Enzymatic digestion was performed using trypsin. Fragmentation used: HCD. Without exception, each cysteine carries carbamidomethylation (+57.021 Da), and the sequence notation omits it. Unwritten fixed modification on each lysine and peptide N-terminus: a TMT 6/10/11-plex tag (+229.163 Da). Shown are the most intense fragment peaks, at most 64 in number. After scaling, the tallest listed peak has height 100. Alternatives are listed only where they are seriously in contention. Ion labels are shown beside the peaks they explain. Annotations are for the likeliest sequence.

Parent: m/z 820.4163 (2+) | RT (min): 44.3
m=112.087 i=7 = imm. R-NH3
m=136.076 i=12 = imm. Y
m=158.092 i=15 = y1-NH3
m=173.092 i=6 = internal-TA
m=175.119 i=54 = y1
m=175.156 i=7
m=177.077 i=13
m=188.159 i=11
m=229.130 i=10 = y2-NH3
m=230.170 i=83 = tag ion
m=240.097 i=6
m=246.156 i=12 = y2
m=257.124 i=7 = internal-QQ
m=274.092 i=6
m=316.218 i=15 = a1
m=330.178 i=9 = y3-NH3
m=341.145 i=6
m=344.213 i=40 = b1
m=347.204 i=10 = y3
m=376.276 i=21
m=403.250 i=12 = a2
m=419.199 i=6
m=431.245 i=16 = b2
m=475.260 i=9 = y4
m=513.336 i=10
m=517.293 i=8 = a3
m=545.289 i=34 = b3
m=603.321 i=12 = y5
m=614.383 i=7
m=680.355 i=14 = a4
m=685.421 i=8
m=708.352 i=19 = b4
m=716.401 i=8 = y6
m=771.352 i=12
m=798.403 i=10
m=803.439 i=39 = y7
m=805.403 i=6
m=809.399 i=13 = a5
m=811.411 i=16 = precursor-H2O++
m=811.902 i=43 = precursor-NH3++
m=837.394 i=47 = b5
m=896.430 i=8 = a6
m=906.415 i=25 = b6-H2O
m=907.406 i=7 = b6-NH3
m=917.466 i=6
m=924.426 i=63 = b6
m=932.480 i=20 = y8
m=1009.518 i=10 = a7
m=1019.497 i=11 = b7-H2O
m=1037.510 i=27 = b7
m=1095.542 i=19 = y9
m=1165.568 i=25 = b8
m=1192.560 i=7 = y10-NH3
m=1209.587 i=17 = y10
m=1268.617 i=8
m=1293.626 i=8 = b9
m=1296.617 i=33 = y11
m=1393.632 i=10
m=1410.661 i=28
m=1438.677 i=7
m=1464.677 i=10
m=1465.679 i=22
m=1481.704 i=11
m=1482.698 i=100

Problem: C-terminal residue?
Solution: Arginine, symbol R.

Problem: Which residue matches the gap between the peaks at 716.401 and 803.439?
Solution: Difference 87.038, in line with serine (S) (residue mass 87.032).

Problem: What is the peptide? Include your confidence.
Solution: NSNYESIQQTAR (very strong, 99%)

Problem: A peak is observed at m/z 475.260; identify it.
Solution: m/z 475.260 is labelled y4, which refers to the last 4 residues (QTAR), charge 1+.

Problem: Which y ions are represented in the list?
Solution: y1, y2, y3, y4, y5, y6, y7, y8, y9, y10 and y11.

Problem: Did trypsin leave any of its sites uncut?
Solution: The peptide contains none.